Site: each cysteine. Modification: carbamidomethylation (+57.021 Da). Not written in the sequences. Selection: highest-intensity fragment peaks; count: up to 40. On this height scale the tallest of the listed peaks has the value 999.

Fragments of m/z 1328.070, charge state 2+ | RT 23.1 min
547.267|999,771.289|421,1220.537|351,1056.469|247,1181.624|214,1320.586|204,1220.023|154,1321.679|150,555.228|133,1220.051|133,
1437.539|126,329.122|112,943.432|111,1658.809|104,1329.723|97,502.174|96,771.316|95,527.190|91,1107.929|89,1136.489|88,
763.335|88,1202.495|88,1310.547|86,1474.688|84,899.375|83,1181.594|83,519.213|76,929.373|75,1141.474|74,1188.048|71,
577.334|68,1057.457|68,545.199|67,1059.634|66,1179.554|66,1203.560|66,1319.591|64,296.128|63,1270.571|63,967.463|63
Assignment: DTPACPEPGPTDSFM[+15.9949]TSSTIPESSK (low)
What each peak is:
547.267|999 "y5",771.289|421 "b7",1220.537|351 "?",1056.469|247 "?",1181.624|214 "?",1320.586|204 "?",1220.023|154 "?",1321.679|150 "?",555.228|133 "?",1220.051|133 "y23²⁺",
1437.539|126 "?",329.122|112 "?",943.432|111 "?",1658.809|104 "?",1329.723|97 "?",502.174|96 "?",771.316|95 "?",527.190|91 "b5-H2O",1107.929|89 "?",1136.489|88 "?",
763.335|88 "?",1202.495|88 "?",1310.547|86 "?",1474.688|84 "?",899.375|83 "?",1181.594|83 "?",519.213|76 "?",929.373|75 "?",1141.474|74 "?",1188.048|71 "?",
577.334|68 "?",1057.457|68 "?",545.199|67 "b5",1059.634|66 "?",1179.554|66 "?",1203.560|66 "?",1319.591|64 "?",296.128|63 "b3-H2O",1270.571|63 "y24²⁺",967.463|63 "?"

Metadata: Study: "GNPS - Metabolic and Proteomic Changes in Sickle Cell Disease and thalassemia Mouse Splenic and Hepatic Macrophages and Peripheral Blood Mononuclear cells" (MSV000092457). Taxonomy: Mus musculus. The study asks how macrophage metabolism and proteome are reprogrammed in two mouse models of beta-globin disorders: Berkeley sickle cell mice (Berk-ss) and beta-thalassemia mice (Hbbth3/+). Both are compared with background C57BL6/J mice. Spleen macrophages, liver macrophages and peripheral blood mononuclear cells were profiled by metabolomics and proteomics. Sample details: material: spleen macrophages; health: beta-thalassemia; genotype: Hbbth3/+ (heterozygous beta1/beta2 globin deletion). The enzyme used for digestion was trypsin. Mass spectrometer: timsTOF Pro 2.